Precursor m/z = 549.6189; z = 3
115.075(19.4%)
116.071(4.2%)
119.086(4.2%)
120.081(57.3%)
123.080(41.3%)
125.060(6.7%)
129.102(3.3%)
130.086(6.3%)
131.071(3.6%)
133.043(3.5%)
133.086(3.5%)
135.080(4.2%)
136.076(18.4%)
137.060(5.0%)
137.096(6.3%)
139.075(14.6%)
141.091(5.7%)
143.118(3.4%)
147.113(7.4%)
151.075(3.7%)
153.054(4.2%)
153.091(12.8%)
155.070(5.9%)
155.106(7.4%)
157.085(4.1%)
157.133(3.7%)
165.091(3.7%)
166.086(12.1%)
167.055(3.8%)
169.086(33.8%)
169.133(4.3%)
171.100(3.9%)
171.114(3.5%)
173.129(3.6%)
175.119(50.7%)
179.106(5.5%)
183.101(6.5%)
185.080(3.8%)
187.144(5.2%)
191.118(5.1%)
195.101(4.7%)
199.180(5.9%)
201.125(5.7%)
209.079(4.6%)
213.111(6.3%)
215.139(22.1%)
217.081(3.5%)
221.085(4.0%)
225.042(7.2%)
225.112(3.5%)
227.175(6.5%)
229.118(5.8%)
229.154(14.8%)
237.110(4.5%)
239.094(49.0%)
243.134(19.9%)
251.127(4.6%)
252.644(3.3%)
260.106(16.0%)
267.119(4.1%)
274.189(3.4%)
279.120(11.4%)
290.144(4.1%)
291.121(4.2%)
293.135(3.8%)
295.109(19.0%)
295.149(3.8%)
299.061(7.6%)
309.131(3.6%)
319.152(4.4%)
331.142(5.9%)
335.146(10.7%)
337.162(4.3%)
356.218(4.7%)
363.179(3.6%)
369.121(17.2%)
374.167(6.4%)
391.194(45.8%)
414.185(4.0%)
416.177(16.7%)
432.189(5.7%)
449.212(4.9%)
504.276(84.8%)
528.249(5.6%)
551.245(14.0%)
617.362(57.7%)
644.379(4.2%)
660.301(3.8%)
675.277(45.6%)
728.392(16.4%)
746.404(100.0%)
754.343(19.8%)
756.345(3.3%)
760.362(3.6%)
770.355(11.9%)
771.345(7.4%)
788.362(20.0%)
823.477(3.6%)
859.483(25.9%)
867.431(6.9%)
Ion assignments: y1 +R (175.119), y2 +D (290.144), y3 +T (391.194), y4 +I (504.276), y4(2+) (252.644), y5 +I (617.362), y6 +E (746.404), y7 +I (859.483), b2 +MQ (260.106), b3 +A (331.142), b4 +T (432.189), b6 +QD (675.277), b7 +L (788.362), y3-NH3 (374.167), y6-H2O (728.392), b4-H2O (414.185), b7-H2O (770.355), b7-NH3 (771.345), a7 (760.362), int(IT-CO) (187.144), int(LI-CO) (199.180), int(DL-CO) (201.125), int(IT) (215.139), int(TD) (217.081), int(LI) (227.175), int(DL) (229.118), int(IE) (243.134), int(LIE) (356.218), int(ATQD) (416.177)
Putative peptide: MQATQDLIEIITDR, 99%
Modifications: none; Monoisotopic mass: 1645.8345 Da; Cleavages seen: 11 of 13; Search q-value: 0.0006; Protein: Ribosomal protein S14 (GL50803_007878, E2RU83); Taxon: Giardia intestinalis; Measured neutral mass: 1645.835 Da; Cleavage: one end was not made by the enzyme

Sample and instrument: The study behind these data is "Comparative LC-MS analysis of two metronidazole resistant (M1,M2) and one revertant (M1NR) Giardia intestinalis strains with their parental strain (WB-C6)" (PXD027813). The sample comes from Giardia lamblia ATCC 50803. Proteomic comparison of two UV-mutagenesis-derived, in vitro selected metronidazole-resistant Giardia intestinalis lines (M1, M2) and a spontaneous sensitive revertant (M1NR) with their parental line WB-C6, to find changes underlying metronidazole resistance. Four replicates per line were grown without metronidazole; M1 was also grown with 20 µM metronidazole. Digestion: trypsin. Spectra were recorded on Q Exactive Plus using HCD fragmentation.